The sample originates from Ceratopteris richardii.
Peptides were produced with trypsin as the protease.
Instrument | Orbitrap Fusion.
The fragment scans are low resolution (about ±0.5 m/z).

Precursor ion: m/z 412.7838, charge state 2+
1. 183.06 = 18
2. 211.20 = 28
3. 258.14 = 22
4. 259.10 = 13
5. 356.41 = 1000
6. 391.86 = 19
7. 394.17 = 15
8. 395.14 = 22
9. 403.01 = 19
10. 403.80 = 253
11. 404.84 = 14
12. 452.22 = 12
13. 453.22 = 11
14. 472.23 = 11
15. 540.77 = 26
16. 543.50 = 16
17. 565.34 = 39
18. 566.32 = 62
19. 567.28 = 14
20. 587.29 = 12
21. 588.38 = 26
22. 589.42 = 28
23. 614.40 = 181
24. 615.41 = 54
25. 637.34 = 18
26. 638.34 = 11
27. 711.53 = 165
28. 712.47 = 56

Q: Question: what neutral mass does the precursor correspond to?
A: Subtract 1.00728 from the m/z and multiply the result by 2: 823.553 Da.

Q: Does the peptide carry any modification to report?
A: No, nothing to report.

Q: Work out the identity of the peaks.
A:
614.40	y6
711.53	y7
356.41	y7 2+
211.20	b2
565.34	b6
403.80	precursor-H2O 2+
615.41	y6 M+1
712.47	y7 M+1

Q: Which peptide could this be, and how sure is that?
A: IPAAVLLK, 0.99

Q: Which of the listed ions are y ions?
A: y6 and y7.

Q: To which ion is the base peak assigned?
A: m/z 356.41 corresponds to y7 2+, i.e. the last 7 residues (PAAVLLK), charge 2+.

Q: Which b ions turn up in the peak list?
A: b2 and b6.

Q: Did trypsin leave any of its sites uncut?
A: No site was missed.